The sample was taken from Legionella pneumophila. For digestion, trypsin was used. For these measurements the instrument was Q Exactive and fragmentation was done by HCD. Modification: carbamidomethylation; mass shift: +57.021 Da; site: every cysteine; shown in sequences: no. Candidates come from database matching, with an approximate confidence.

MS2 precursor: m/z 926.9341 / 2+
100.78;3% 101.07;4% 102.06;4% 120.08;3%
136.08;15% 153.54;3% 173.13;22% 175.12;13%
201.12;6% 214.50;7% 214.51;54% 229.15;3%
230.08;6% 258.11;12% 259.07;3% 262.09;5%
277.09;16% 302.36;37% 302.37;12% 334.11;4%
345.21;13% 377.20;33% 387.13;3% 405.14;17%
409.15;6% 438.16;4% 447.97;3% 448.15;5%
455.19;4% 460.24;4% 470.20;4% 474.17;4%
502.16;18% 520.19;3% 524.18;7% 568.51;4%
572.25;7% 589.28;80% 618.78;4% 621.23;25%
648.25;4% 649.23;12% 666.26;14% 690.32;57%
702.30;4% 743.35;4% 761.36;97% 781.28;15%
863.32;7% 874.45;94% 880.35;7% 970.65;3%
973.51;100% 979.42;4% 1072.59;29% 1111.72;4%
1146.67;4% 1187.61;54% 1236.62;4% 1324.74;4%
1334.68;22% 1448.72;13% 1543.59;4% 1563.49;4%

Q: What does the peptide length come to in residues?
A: Number of residues: 17.

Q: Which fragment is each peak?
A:
175.12  y1
377.20  y3
589.28  y5
690.32  y6
761.36  y7
874.45  y8
973.51  y9
1072.59  y10
1187.61  y11
1334.68  y12
1448.72  y13
258.11  b3
405.14  b4
666.26  b6
781.28  b7
880.35  b8
979.42  b9
572.25  y5-NH3
743.35  y7-H2O
387.13  b4-H2O
455.19  b5-CH4SO
502.16  b5-NH3
648.25  b6-H2O
649.23  b6-NH3
863.32  b8-NH3
101.07  a2
259.07  internal-EM(ox)-H2O
262.09  internal-M(ox)N
277.09  internal-EM(ox)
334.11  internal-GEM(ox)
409.15  internal-M(ox)NF
448.15  internal-GEM(ox)N
524.18  internal-M(ox)NFD
102.06  immonium E
120.08  immonium F

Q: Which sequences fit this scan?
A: {"AGEM(ox)NFDVVIATPDAMR": "very strong, 99%"}